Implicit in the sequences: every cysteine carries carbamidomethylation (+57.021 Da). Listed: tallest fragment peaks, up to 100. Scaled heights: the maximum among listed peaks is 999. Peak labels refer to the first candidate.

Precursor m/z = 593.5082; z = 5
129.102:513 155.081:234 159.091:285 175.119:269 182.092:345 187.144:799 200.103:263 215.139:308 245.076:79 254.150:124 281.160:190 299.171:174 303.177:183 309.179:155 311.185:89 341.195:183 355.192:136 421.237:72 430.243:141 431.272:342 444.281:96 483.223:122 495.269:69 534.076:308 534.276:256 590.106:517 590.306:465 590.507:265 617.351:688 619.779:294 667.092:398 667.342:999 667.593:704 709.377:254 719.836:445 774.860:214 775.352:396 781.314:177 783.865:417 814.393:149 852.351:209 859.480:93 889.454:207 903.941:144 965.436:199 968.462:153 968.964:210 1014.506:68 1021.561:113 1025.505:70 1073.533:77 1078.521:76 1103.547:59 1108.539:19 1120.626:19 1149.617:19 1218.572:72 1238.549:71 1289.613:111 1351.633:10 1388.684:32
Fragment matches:
y4: 617.35
parent-NH3⁵⁺: 590.11
parent-NH3⁵⁺+i: 590.31
b2-H2O: 182.09
y3: 431.27
Imm-W: 159.09
y1: 175.12
parent-NH3⁵⁺+2i: 590.51
b2: 200.10
b3-H2O: 281.16
y2: 303.18
b3: 299.17
y4²⁺: 309.18
y13-NH3²⁺: 814.39
y6²⁺: 430.24
internal-VPG: 254.15
y10: 1289.61
y6: 859.48
internal-PGR: 311.19
y9: 1218.57
y6-H2O²⁺: 421.24
b10-H2O²⁺: 495.27
y8: 1103.55
y11: 1388.68
b21-H2O²⁺: 1108.54
Match: QAVPGRPGPFPSKQQVADEDEIWKQR 90%
Mods: none
Formula: C131H203N39O40
Backbone bonds with an ion: 11 of 25
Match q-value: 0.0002
Observed mass: 2962.505 Da

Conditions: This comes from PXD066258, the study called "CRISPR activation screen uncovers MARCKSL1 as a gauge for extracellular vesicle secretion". The biological material was derived from Homo sapiens. Proteins were digested with trypsin. Fragmentation = HCD.